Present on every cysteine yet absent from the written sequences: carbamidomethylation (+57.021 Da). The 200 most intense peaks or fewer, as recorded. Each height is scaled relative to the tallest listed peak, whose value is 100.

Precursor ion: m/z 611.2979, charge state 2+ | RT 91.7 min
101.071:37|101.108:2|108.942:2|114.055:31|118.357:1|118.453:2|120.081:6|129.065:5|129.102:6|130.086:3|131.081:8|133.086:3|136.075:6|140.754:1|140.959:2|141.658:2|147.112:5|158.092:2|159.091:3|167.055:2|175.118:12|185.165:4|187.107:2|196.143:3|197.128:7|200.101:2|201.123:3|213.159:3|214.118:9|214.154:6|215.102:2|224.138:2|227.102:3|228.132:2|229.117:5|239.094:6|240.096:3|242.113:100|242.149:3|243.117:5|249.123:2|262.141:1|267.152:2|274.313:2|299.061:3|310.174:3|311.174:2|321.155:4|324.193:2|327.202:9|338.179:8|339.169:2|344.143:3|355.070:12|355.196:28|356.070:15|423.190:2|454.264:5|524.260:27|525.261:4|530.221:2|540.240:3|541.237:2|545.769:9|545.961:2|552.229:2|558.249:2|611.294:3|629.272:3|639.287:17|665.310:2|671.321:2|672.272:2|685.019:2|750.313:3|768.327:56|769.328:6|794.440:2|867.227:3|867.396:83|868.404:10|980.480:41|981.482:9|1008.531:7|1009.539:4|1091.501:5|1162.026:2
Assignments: y1 = 175.118; y2 = 338.179; y3 = 524.260; y4 = 639.287; y5 = 768.327; y6 = 867.396; y7 = 980.480; b1 = 114.055; b2 = 242.113; b3 = 355.196; b4 = 454.264; y1-NH3 = 158.092; y2-NH3 = 321.155; y5-H2O = 750.313; y8-H2O++ = 545.769; a2 = 214.118; a3 = 327.202; precursor++ = 611.294; internal IV-CO = 185.165; internal VE-CO = 201.123; internal IV = 213.159; internal QI-CO = 214.154; internal VE = 229.117; internal QI = 242.149; internal VED = 344.143; internal VEDW = 530.221; immonium Q = 101.071; immonium Y = 136.075; immonium W = 159.091; b2 iso1 = 243.117; y3 iso1 = 525.261; y5 iso1 = 769.328; y6 iso1 = 868.404; y7 iso1 = 981.482
Candidate sequences:
1) [+42.0106]-AQIVEDWYR | 99%
Modifications: acetylation on the N-terminus; Chemical formula: C56H80N14O17; Precursor mass error: -1.1 ppm; Matched intensity: 76%; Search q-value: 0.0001; Protein: Derlin (Mp_6g21000, A0AAF6BUC8); Residues: 2-10; Organism: Marchantia polymorpha; Stretches of unproven order: none

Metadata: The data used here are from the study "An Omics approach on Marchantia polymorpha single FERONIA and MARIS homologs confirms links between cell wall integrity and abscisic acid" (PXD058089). The sample was sourced from Marchantia polymorpha. The sample: run type: fraction series; material: thallus with rhizoids; pooled conditions: Tak-1, Tak-2, Mpfer-1, Mpmri-1; extract: strong cation exchange fractionation; fraction: SCX fraction 5. Enzymatic digestion was performed using trypsin. Spectra were recorded on Q Exactive Plus using HCD fragmentation.